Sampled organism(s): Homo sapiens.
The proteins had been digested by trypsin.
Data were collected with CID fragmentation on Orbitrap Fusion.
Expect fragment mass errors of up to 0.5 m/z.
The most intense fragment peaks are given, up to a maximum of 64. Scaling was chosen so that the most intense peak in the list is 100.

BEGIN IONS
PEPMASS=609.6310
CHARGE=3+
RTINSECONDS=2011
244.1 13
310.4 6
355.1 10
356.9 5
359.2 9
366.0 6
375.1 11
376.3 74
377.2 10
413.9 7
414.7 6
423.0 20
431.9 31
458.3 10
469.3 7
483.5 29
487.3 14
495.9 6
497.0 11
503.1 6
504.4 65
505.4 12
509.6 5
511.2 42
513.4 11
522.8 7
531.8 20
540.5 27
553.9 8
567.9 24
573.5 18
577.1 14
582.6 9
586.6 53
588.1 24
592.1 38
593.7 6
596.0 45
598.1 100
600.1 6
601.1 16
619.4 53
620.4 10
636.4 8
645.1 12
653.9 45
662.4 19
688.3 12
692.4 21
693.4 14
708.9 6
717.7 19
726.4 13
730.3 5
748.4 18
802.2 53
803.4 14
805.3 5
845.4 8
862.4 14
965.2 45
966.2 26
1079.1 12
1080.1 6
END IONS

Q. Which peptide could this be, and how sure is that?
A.
  (+229.16)-EVDDNYNEDQK(+229.16)	almost certain

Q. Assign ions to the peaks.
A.
310.4	y3^2+
359.2	b1
376.3	y1
377.2	y1 isotope
431.9	y5^2+
458.3	b2
483.5	b6^2+
487.3	y2-17
504.4	y2
505.4	y2 isotope
513.4	y6^2+
540.5	b7^2+
596.0	b8-18^2+
619.4	y3
620.4	y3 isotope
662.4	b9^2+
688.3	b4
730.3	y4-18
748.4	y4
802.2	b5
803.4	b5 isotope
845.4	y5-17
862.4	y5